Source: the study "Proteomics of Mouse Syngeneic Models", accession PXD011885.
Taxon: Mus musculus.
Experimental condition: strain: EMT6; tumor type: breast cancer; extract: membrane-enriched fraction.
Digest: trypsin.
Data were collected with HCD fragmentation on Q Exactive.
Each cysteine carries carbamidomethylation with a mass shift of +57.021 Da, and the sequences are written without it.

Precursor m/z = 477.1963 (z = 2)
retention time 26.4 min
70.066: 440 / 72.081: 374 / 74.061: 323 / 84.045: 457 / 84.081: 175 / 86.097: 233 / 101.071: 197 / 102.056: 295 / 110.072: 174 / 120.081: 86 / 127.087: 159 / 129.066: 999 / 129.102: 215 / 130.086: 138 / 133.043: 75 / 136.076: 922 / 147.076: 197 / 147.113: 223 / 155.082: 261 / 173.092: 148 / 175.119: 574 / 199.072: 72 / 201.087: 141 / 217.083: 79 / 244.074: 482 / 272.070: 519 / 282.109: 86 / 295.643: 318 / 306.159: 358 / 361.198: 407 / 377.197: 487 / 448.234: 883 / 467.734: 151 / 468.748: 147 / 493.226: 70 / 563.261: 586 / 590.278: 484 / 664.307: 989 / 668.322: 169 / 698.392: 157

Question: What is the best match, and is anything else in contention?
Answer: ECTDAAMR - confident

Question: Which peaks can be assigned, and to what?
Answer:
immonium T 74.061
immonium E-H2O 84.045
a1 102.056
immonium C(cam) 133.043
y1 175.119
b2-H2O 272.070
y2 306.159
y3 377.197
y4 448.234
y5 563.261
y6 664.307

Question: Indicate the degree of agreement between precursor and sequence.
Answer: Error +4.0 ppm vs. calculated m/z 477.1944.